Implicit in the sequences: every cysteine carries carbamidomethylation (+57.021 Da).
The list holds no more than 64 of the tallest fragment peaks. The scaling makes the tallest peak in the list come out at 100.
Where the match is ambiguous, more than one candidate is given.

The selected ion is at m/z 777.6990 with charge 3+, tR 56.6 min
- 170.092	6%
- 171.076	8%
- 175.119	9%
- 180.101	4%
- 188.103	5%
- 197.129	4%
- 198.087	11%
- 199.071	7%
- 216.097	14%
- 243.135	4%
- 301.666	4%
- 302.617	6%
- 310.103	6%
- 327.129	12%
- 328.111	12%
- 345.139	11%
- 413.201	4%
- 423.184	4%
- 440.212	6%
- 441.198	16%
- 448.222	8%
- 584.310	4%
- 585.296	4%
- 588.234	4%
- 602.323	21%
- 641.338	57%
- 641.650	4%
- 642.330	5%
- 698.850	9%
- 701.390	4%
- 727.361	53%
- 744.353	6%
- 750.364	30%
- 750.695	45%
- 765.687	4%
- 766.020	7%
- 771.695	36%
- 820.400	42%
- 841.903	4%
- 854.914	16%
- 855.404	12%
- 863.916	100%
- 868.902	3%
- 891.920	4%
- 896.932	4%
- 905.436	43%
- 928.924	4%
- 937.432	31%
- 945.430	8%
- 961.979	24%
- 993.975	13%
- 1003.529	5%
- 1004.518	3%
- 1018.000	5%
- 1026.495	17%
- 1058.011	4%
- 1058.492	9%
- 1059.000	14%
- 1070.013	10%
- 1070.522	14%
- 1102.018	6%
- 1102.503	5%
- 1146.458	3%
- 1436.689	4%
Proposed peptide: QSELM[+15.9949]SWGDNFYRVPQTTR, probability 99%
PTMs: oxidation on M5 | Monoisotopic mass: 2330.0750 Da | Error: +0.1 ppm | Organism: Aspergillus brasiliensis | Measured neutral mass: 2330.075 Da
Annotated peaks:
y14^2+ 863.92
y10^2+ 641.34
y12^2+ 727.36
y15-64^2+ 905.44
y13^2+ 820.40
precursor-18^3+ 771.70
y15^2+ 937.43
y16-64^2+ 961.98
y5 602.32
y17-64^2+ 1026.50
y14-18^2+ 854.91
b4-17 441.20
y18-64^2+ 13C 1070.52
b2 216.10
y17^2+ 13C 1059.00
y16^2+ 993.98
y14-17^2+ 855.40
b3-17 328.11
b3-18 327.13
b2-18 198.09
b3 345.14
y18-64^2+ 1070.01
y17^2+ 1058.49
y1 175.12
y11^2+ 698.85
b2-17 199.07
y18^2+ 1102.02
b4-18 440.21
y8-17 1003.53
a2 188.10
y9^2+ 584.31
y6 701.39
b5-17 588.23
y5-17 585.30
y15-17^2+ 928.92
y5^2+ 301.67
int. EL 243.14
y12-17 1436.69
int. VP 197.13
b10-18 1146.46

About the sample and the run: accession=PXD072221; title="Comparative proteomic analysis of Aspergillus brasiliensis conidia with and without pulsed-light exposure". Biological source: Aspergillus brasiliensis CBS 101740. The digesting enzyme was trypsin. The spectra were recorded on Q Exactive HF.